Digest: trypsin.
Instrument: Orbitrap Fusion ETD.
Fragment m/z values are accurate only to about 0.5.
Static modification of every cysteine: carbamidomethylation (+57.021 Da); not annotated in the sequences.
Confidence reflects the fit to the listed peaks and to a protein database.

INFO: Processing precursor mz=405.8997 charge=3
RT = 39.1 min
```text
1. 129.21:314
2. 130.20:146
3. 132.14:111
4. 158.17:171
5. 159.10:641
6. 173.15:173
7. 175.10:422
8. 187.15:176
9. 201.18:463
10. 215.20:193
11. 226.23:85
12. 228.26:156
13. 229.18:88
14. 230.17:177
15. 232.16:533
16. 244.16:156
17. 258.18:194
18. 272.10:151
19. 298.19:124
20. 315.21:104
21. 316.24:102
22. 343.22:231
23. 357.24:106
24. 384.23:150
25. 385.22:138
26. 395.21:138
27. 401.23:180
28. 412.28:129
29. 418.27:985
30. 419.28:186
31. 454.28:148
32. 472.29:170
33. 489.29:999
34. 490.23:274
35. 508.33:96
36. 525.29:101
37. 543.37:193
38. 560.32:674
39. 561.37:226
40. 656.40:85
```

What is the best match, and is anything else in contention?
VKDISLAAWGR (0.99)

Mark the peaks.
159.10 immonium W
175.10 y1
228.26 b2
232.16 y2
315.21 a3
343.22 b3
401.23 y3-NH3
418.27 y3
419.28 y3 13C
472.29 y4-NH3
489.29 y4
490.23 y4 13C
525.29 b5-H2O
543.37 b5
560.32 y5
561.37 y5 13C
656.40 b6